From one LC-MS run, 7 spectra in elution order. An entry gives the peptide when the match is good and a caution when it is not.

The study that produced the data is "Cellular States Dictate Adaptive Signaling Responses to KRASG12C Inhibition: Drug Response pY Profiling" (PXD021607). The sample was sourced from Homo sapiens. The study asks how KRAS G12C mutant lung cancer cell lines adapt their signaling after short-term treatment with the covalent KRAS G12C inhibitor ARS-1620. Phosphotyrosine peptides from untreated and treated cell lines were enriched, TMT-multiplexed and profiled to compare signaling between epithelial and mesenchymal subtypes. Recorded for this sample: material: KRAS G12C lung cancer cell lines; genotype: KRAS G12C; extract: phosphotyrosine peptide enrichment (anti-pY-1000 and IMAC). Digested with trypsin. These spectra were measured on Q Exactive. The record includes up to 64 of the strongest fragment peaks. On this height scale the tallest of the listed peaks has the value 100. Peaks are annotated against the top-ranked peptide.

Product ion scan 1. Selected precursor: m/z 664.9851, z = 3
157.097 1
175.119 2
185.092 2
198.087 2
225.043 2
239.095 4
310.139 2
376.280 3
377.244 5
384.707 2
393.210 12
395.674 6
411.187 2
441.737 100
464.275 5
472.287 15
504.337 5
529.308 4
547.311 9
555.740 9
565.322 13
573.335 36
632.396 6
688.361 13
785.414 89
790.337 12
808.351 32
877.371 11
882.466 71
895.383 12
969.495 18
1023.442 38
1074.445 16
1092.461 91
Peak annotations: 175.119 y_1 | 472.287 y_4 | 573.335 y_5 | 688.361 y_6 | 785.414 y_7 | 393.210 y_7^2+ | 882.466 y_8 | 441.737 y_8^2+ | 969.495 y_9 | 565.322 b_3 | 808.351 b_4 | 895.383 b_5 | 1023.442 b_6 | 547.311 b_3-H2O | 790.337 b_4-H2O | 877.371 b_5-H2O | 1092.461 b_7-H2O | 157.097 int SP-CO | 185.092 int SP | 310.139 int PPD | 411.187 int PPDT
Assignment: [TMT6plex]-FSTY[Phospho]SQSPPDTPSLR picked at isotope +1
Match confidence: 99%
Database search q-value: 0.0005
Order taken from the database: F1-T3, P12-L14

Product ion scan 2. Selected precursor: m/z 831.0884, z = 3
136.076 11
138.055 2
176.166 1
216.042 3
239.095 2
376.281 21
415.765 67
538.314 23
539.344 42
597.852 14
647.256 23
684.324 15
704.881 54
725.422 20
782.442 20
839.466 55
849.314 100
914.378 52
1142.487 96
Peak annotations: 376.281 y_1 | 539.344 y_2 | 725.422 y_3 | 782.442 y_4 | 839.466 y_5 | 415.765 b_3^2+ | 538.314 b_6^2+ | 704.881 b_9^2+ | 136.076 immonium Y | 216.042 immonium Y(ph)
Assignment: [TMT6plex]-QK[TMT6plex]DGTSFGEY[Phospho]GGWYK[TMT6plex] picked at isotope +1
Match confidence: 98%
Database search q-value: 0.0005
Order taken from the database: Q1-D3, G4-S6, F7-E9

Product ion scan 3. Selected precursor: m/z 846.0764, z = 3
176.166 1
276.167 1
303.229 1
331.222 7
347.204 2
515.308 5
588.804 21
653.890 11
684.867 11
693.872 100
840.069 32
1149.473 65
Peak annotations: 276.167 y_2 | 347.204 y_3 | 588.804 y_8^2+ | 693.872 y_10^2+ | 331.222 b_1 | 1149.473 b_7 | 684.867 y_10-H2O^2+ | 840.069 precursor-NH3^3+
Assignment: [TMT6plex]-TPY[Phospho]EAYDPIGK[TMT6plex]Y[Phospho]ATATR picked at isotope +1
Match confidence: 60%
Other possibilities: [TMT6plex]-TPYEAY[Phospho]DPIGK[TMT6plex]Y[Phospho]ATATR picked at isotope +1 (confidence 25%); anything else (confidence 15%)
The doubt is over which residue is modified.

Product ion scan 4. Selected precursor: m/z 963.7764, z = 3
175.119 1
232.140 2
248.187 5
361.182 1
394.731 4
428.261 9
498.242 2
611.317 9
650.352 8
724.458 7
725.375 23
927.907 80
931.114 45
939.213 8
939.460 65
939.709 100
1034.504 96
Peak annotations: 175.119 y_1 | 232.140 y_2 | 361.182 y_3 | 498.242 y_4 | 1034.504 y_8 | 611.317 b_8^2+ | 927.907 b_13^2+
Assignment: [TMT6plex]-NIAMYRNEGFY[Phospho]ADPYLYHEGR picked at isotope +1
Match confidence: 80%
Other possibilities: [TMT6plex]-NIAMY[Phospho]RNEGFYADPYLYHEGR picked at isotope +1 (confidence 10%)
The doubt is over which residue is modified.

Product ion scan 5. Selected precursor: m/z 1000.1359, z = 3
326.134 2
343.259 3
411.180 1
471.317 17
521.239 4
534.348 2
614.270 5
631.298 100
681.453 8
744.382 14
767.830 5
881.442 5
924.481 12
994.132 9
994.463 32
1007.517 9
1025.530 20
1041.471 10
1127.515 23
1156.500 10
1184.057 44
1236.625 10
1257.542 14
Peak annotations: 631.298 y_5 | 744.382 y_6 | 881.442 y_7 | 1041.471 y_8 | 521.239 y_8^2+ | 1156.500 y_9 | 1257.542 y_10 | 767.830 y_12^2+ | 471.317 b_2 | 681.453 b_4 | 924.481 b_5 | 1025.530 b_6 | 1236.625 b_8 | 1127.515 b_17^2+ | 1184.057 b_18^2+ | 614.270 y_5-NH3 | 1007.517 b_6-H2O | 994.132 precursor-NH3^3+ | 411.180 int C[Carbamidomethyl]HI | 994.463 precursor-NH3^3+ 13C
Assignment: [TMT6plex]-LQPIY[Phospho]TPNGGINYTDC[Carbamidomethyl]HIPNNMR picked at isotope +1
Match confidence: 70%
Other possibilities: [TMT6plex]-LQPIY[Phospho]TPN[Deamidated]GGINYTDC[Carbamidomethyl]HIPNNMR (confidence 20%); [TMT6plex]-LQPIY[Phospho]TPNGGIN[Deamidated]YTDC[Carbamidomethyl]HIPNNMR (confidence 5%)
Either deamidation, or the instrument picked a heavier isotope.

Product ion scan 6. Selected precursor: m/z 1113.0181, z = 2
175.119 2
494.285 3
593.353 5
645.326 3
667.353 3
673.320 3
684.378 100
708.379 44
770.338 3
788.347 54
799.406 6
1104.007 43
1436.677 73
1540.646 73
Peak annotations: 175.119 y_1 | 684.378 y_6 | 799.406 y_7 | 1436.677 y_12 | 673.320 b_3 | 788.347 b_4 | 1540.646 b_10 | 667.353 y_6-NH3 | 770.338 b_4-H2O | 645.326 a_3 | 1104.007 precursor-NH3^2+
Assignment: [TMT6plex]-TY[Phospho]VDPFTYEDPNQAVR picked at isotope +1
Match confidence: 90%
Order taken from the database: T1-V3, P5-E9, P11-V15

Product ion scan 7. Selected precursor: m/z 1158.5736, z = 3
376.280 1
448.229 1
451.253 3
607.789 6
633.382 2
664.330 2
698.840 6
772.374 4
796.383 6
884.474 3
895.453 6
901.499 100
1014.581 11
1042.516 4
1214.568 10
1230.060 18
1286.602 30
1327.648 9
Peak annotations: 376.280 y_1 | 633.382 y_3 | 901.499 y_6 | 451.253 y_6^2+ | 1014.581 y_7 | 796.383 b_5 | 895.453 b_6 | 448.229 b_6^2+ | 1042.516 b_7 | 1214.568 b_9 | 607.789 b_9^2+ | 1327.648 b_10 | 664.330 b_10^2+ | 1230.060 b_19^2+ | 1286.602 b_20^2+ | 884.474 y_6-NH3 | 698.840 b_11-H3PO4^2+ | 772.374 b_12-H3PO4^2+
Assignment: [TMT6plex]-EGQHDVFGDIS[Phospho]FLQGNYELLPGNQEK[TMT6plex] picked at isotope +1
Match confidence: 65%
Other possibilities: [TMT6plex]-EGQHDVFGDISFLQGNY[Phospho]ELLPGNQEK[TMT6plex] picked at isotope +1 (confidence 25%)
The doubt is over which residue is modified.